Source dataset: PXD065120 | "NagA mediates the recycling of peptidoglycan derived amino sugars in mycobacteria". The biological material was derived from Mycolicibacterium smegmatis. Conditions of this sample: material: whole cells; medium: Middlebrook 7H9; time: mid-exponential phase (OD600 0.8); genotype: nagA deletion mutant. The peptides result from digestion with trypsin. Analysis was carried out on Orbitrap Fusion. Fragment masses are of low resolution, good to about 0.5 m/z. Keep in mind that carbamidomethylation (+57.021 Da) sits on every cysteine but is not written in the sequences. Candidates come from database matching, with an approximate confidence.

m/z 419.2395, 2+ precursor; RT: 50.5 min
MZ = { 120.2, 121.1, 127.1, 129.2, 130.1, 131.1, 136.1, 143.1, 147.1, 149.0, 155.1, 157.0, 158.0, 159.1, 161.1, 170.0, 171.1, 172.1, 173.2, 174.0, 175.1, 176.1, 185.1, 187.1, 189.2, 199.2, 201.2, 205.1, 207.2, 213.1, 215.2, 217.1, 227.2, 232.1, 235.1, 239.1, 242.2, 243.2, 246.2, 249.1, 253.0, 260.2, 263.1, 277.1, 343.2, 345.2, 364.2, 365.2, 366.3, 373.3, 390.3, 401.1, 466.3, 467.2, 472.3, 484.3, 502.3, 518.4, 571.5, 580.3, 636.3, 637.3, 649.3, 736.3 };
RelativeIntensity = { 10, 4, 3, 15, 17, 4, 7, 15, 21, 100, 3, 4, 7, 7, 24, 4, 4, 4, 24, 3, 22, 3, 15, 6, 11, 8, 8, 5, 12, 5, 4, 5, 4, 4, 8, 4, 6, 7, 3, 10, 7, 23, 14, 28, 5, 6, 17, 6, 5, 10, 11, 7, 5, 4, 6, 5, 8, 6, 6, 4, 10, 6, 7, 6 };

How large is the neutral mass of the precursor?
836.464 Da = 2 × (m/z − 1.00728).

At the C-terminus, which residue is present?
K = lysine.

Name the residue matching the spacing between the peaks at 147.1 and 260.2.
The gap comes to 113.1. The residue that fits is leucine or isoleucine (L/I), residue mass 113.1.

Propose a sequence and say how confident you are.
1. TSFELLK, 0.99

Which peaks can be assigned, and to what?
| m/z | ion |
|---|---|
| 120.2 | imm F |
| 129.2 | y1-H2O |
| 130.1 | y1-NH3 |
| 147.1 | y1 |
| 161.1 | a2 |
| 189.2 | b2 |
| 242.2 | y2-H2O |
| 260.2 | y2 |
| 373.3 | y3 |
| 484.3 | y4-H2O |
| 502.3 | y4 |

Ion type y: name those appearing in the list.
y1, y2, y3 and y4.